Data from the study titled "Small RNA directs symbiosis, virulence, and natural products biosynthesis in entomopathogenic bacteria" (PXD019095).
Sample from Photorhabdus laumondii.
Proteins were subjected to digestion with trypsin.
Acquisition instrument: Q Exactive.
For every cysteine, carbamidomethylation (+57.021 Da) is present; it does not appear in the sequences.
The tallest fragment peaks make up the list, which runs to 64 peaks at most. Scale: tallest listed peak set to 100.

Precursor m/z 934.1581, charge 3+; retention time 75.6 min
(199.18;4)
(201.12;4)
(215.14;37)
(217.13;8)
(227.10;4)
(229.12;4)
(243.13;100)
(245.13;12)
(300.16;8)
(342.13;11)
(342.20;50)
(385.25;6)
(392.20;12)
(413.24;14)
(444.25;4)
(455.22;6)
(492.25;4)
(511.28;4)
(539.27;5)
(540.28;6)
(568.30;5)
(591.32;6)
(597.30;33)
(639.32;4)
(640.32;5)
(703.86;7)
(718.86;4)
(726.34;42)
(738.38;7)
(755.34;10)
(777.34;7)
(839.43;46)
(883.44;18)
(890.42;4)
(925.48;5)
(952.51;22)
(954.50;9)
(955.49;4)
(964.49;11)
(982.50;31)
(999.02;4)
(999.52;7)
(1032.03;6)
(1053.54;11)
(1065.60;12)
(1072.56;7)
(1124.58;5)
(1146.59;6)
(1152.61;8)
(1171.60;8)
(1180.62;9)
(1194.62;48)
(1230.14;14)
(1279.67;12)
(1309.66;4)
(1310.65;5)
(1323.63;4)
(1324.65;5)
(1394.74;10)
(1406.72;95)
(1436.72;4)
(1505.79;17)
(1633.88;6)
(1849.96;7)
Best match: IEVAPFFFTDKVPEDLLIEGTTYR
Match confidence: very high
PTMs: none
Calculated mass: 2799.4371 Da
Mass error: +5.5 ppm
Matched intensity: 81%
Bond coverage: 17 of 23
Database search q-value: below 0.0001
Protein's organism: Photorhabdus laumondii
Measured neutral mass: 2799.452 Da
Residues the ladder does not order: I1-E2, P5-F6, T9-D10, T21-R24
Marked peaks:
(199.18;4) (?)
(201.12;4) (internal EV-CO)
(215.14;37) (a2)
(217.13;8) (internal PF-CO)
(227.10;4) (internal PE)
(229.12;4) (internal EV)
(243.13;100) (b2)
(245.13;12) (internal PF)
(300.16;8) (internal EVA)
(342.13;11) (internal PED)
(342.20;50) (b3)
(385.25;6) (a4)
(392.20;12) (internal PFF)
(413.24;14) (b4)
(444.25;4) (internal TDKV)
(455.22;6) (internal PEDL)
(492.25;4) (internal FTDK)
(511.28;4) (?)
(539.27;5) (internal PFFF)
(540.28;6) (y4)
(568.30;5) (internal PEDLL)
(591.32;6) (?)
(597.30;33) (y5)
(639.32;4) (?)
(640.32;5) (internal PFFFT)
(703.86;7) (y12^2)
(718.86;4) (?)
(726.34;42) (y6)
(738.38;7) (?)
(755.34;10) (internal PFFFTD)
(777.34;7) (?)
(839.43;46) (y7)
(883.44;18) (?)
(890.42;4) (?)
(925.48;5) (y16^2)
(952.51;22) (y8)
(954.50;9) (?)
(955.49;4) (?)
(964.49;11) (?)
(982.50;31) (?)
(999.02;4) (y17^2)
(999.52;7) (y17^2 isotope)
(1032.03;6) (?)
(1053.54;11) (?)
(1065.60;12) (y9)
(1072.56;7) (y18^2)
(1124.58;5) (?)
(1146.59;6) (?)
(1152.61;8) (?)
(1171.60;8) (?)
(1180.62;9) (y10)
(1194.62;48) (y20^2)
(1230.14;14) (y21^2)
(1279.67;12) (y22^2)
(1309.66;4) (y11)
(1310.65;5) (y11 isotope)
(1323.63;4) (?)
(1324.65;5) (?)
(1394.74;10) (b12)
(1406.72;95) (y12)
(1436.72;4) (?)
(1505.79;17) (y13)
(1633.88;6) (y14)
(1849.96;7) (y16)